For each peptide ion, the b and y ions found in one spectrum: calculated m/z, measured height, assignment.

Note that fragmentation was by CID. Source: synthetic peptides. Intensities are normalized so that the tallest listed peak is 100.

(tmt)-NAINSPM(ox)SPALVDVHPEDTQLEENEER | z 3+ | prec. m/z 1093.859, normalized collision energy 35
344.21 2 b1
415.25 5 b2
433.20 1 y3
528.33 12 b3
547.25 4 y4
642.38 11 b4
676.29 5 y5
729.41 19 b5
744.83 12 y12^2
805.33 5 y6
813.36 17 y13^2
862.89 33 y14^2
896.47 31 b15^2
918.42 4 y7
920.40 6 y15^2
944.99 1 b16^2
969.94 2 y16^2
973.50 6 b7
1009.51 4 b17^2
1026.48 2 y17^2
1046.47 2 y8
1060.53 11 b8
1062.00 8 y18^2
1067.03 23 b18^2
1110.52 4 y19^2
1147.52 17 y9
1154.04 2 y20^2
1181.58 3 b20^2
1228.62 5 b10
1238.12 2 b21^2
1262.55 8 y10
1276.08 8 y22^2
1302.64 7 b22^2
1319.60 4 y23^2
1341.70 4 b11
1367.17 7 b23^2
1376.62 6 y24^2
1391.59 5 y11
1433.16 6 y25^2
1440.77 6 b12
1468.68 3 y26^2
1488.64 100 y12
1553.23 8 b26^2
1555.80 24 b13
1625.70 14 y13
1654.87 15 b14
1724.77 3 y14
1791.93 3 b15
1839.80 4 y15
1938.87 1 y16

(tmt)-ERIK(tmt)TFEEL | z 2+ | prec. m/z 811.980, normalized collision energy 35
359.21 3 b1
493.33 6 b4^2
515.31 5 b2
543.86 4 b5^2
617.39 13 b6^2
628.40 1 b3
632.88 15 y8^2
681.91 77 b7^2
746.43 100 b8^2
985.66 1 b4
995.56 5 y6
1108.65 6 y7
1233.77 1 b6
1264.75 2 y8
1362.81 2 b7

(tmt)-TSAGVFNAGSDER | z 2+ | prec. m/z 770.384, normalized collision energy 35
304.16 67 y2
331.22 16 b1
374.66 2 y7^2
418.25 18 b2
419.19 4 y3
489.29 24 b3
506.22 2 y4
546.31 39 b4
563.24 13 y5
634.28 36 y6
645.38 57 b5
748.32 53 y7
792.45 30 b6
895.39 40 y8
906.49 41 b7
977.53 29 b8
994.46 11 y9
1034.55 14 b9
1051.48 38 y10
1121.58 8 b10
1122.52 25 y11
1209.55 37 y12
1236.61 100 b11
1365.65 27 b12

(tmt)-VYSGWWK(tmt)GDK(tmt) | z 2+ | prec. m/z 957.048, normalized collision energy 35
329.24 10 b1
376.28 51 y1
491.30 3 y2
492.30 10 b2
546.33 5 y5^2
548.32 16 y3
579.33 8 b3
636.36 7 b4
639.37 2 y6^2
667.88 8 y7^2
683.39 6 b7^2
711.40 9 y8^2
769.41 98 b9^2
792.93 31 y9^2
822.43 11 b5
905.58 21 y4
1008.51 13 b6
1091.66 17 y5
1277.74 8 y6
1334.76 22 y7
1365.77 17 b7
1421.79 18 y8
1422.79 11 b8
1537.82 100 b9
1584.86 27 y9

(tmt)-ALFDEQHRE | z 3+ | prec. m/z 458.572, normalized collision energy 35
148.06 2 y1
221.11 13 y3^2
285.14 11 y4^2
301.21 13 b1
304.16 26 y2
349.66 27 y5^2
407.18 16 y6^2
414.29 69 b2
441.22 82 y3
480.71 5 y7^2
535.78 15 b7^2
537.25 5 y8^2
561.36 42 b3
569.28 24 y4
613.83 10 b8^2
676.39 100 b4
698.32 8 y5
805.43 31 b5
813.35 6 y6
933.49 13 b6

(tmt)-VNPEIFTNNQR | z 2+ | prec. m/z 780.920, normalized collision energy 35
303.18 2 y2
329.24 42 b1
417.22 4 y3
443.28 62 b2
531.26 6 y4
540.33 3 b3
616.80 3 y10^2
632.31 14 y5
669.38 66 b4
782.46 2 b5
892.46 37 y7
929.53 25 b6
1021.51 5 y8
1030.58 12 b7
1118.56 100 y9
1144.62 8 b8
1232.60 89 y10
1258.66 7 b9
1386.72 11 b10

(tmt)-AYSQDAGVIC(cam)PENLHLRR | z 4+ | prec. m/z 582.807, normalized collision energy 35
175.12 1 y1
331.22 9 y2
345.53 1 y8^3
398.88 3 y9^3
436.57 11 y10^3
464.27 9 b2
469.27 6 y7^2
469.59 9 y11^3
488.60 9 y12^3
512.28 13 y13^3
517.80 12 y8^2
550.62 13 y14^3
551.30 10 b3
593.31 2 y15^3
597.81 22 y9^2
622.32 4 y16^3
654.35 100 y10^2
676.67 2 y17^3
679.36 6 b4
694.45 10 y5
703.89 18 y11^2
718.70 7 b17^3
732.40 96 y12^2
767.92 12 y13^2
794.39 17 b5
808.49 1 y6
825.43 16 y14^2
865.43 3 b6
922.45 10 b7
1021.52 1 b8

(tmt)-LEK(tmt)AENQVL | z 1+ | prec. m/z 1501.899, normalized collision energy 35
472.30 2 b2
829.55 24 b3
900.59 21 b4
1029.63 41 b5
1030.61 18 y7
1143.68 38 b6
1159.65 14 y8
1271.74 97 b7
1370.80 100 b8

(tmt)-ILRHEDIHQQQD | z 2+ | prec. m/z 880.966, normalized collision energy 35
262.10 1 y2
343.25 3 b1
390.16 2 y3
456.34 2 b2
497.29 4 b6^2
518.22 6 y4
553.83 3 b7^2
612.44 11 b3
622.36 16 b8^2
653.30 5 y10^2
655.28 28 y5
686.39 35 b9^2
709.84 4 y11^2
749.50 18 b4
750.42 78 b10^2
768.36 46 y6
814.45 100 b11^2
993.57 81 b6
1012.43 5 y8
1106.65 35 b7
1149.49 11 y9
1243.71 33 b8
1305.59 3 y10
1371.77 16 b9
1418.68 2 y11
1499.83 2 b10